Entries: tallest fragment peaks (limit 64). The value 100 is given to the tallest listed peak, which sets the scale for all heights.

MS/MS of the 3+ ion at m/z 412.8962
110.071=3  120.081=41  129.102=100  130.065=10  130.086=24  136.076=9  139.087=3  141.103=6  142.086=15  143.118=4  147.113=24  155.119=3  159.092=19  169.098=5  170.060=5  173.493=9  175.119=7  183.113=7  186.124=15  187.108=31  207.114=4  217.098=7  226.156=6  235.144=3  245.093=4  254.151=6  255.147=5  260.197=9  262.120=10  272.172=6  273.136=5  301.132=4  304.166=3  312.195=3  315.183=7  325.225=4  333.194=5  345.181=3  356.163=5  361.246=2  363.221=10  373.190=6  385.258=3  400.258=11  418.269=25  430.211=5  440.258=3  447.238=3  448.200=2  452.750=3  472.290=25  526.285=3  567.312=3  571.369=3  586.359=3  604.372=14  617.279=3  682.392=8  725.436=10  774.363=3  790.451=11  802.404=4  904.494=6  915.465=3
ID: GKFNWK(+58.01)GTIK (75%); else another sequence or form (25%)
Neutral mass: 1235.667 Da
Fragment annotation: {"120.081": "imm. F", "129.102": "y1-H2O", "130.086": "y1-NH3", "147.113": "y1", "159.092": "imm. W", "169.098": "b2-NH3", "186.124": "b2", "260.197": "y2", "315.183": "b3-H2O", "333.194": "b3", "345.181": "internal K(+58.01)GT", "361.246": "y3", "400.258": "y4-H2O", "418.269": "y4", "430.211": "b4-NH3", "447.238": "b4", "448.200": "internal FNW", "452.750": "y7^2", "526.285": "y8^2", "586.359": "y5-H2O", "604.372": "y5", "790.451": "y6", "904.494": "y7"}

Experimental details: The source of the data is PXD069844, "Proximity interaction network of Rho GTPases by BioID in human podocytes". Derived from Homo sapiens. Sample conditions: material: immortalized podocytes, streptavidin pulldown; treatment: BioID bait Rac1; genotype: wild type. Proteolysis was carried out with trypsin. Analysis was carried out on Orbitrap Fusion.